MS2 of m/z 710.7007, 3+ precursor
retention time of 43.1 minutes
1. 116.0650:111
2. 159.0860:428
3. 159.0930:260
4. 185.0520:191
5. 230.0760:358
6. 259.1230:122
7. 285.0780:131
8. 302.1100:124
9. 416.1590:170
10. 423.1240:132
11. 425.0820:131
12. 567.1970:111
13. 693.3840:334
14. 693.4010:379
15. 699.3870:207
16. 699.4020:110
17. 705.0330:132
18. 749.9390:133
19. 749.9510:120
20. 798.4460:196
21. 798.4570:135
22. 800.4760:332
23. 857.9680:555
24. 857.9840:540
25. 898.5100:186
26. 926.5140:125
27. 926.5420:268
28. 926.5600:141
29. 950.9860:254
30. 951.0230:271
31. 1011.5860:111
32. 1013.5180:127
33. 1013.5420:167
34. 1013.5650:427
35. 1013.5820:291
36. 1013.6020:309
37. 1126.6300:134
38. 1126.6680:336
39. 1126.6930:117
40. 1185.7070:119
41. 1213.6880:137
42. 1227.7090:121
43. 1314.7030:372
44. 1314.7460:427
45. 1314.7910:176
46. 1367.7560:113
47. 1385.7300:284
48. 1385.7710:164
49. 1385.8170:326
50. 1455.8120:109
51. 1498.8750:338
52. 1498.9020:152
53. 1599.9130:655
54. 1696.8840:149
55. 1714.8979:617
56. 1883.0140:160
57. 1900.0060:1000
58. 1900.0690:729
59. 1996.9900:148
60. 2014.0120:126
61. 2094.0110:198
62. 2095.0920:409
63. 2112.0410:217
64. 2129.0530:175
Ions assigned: 699.3870 y6; 798.4460 y7 +V; 926.5420 y8 +K; 1013.5820 y9 +S; 1126.6680 y10 +L; 1227.7090 y11 +T; 1314.7460 y12 +S; 1385.7710 y13 +A; 693.3840 y13^2; 1498.8750 y14 +L; 749.9390 y14^2; 1599.9130 y15 +T; 800.4760 y15^2; 1714.8979 y16 +D; 857.9680 y16^2; 951.0230 y17^2 +W; 230.0760 b2 +DN; 416.1590 b3 +W; 1367.7560 y13-H2O; 1696.8840 y16-H2O; 1883.0140 y17-H2O; 1996.9900 b18-H2O; 705.0330 precursor-NH3^3; 302.1100 int. WD; 159.0930 Imm-W
Proposed sequence: DNWDTLASTLSKVREQLGP, probability 99%
Modifications: none | Mass error: +2.3 ppm | Matched intensity: 43% | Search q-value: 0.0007 | Source protein: Apolipoprotein A-I (APOA1, P15497) | Organism: Bos taurus

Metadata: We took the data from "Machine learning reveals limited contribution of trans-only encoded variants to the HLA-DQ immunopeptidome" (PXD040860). Material from Homo sapiens was analysed. Sample conditions: run type: fraction series; strain: IHW09013; material: HLA-homozygous B lymphoblastoid cells; medium: RPMI with 15% fetal bovine serum and sodium pyruvate; extract: HLA-DQ-bound peptides (SPVL3 antibody affinity eluate); fraction: RP-HPLC fraction 26. Digestion enzyme: none used. MS instrument: TripleTOF 5600.